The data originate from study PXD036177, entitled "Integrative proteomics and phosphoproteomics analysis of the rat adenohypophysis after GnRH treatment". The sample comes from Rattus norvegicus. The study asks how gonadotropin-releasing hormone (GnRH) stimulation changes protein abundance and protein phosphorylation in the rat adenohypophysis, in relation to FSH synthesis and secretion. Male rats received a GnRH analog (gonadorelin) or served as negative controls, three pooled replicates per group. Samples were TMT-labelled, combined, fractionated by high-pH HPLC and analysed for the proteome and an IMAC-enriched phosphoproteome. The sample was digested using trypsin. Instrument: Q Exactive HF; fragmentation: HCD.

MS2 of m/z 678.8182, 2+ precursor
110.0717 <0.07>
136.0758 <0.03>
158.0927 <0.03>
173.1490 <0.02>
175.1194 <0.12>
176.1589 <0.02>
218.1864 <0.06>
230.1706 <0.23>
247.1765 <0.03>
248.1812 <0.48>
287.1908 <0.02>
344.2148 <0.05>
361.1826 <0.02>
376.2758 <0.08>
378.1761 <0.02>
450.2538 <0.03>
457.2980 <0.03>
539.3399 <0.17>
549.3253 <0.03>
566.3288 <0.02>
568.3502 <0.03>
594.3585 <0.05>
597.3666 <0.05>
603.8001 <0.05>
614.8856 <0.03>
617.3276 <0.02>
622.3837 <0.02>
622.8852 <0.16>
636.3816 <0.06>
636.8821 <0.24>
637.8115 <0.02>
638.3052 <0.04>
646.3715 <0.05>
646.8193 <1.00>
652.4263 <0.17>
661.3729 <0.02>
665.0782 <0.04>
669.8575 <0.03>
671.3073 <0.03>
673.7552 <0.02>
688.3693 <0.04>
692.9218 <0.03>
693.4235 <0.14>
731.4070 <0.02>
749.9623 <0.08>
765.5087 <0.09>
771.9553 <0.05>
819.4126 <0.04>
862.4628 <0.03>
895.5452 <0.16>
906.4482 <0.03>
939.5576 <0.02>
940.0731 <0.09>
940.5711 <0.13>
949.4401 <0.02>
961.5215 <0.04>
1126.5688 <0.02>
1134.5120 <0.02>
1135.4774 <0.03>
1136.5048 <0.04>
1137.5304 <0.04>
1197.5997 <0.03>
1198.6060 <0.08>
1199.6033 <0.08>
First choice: [TMT6plex]-NIC[Carbamidomethyl]AMSM[Oxidation]ER
Confidence in the match: good
Lower-ranked matches: n/a
Modifications: a TMT 6/10/11-plex tag on the N-terminus, carbamidomethylation on C3 and oxidation on M7
Backbone bonds with an ion: 7 of 8
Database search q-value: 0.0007
Measured neutral mass: 1355.622 Da
Order not fixed by the main ion series: M7-E8
Fragment ions: 158.0927 -> y1-17, 175.1194 -> y1, 230.1706 -> tag ion, 344.2148 -> b1, 457.2980 -> b2, 617.3276 -> b3, 646.8193 -> prec-64^2, 688.3693 -> b4, 819.4126 -> b5, 906.4482 -> b6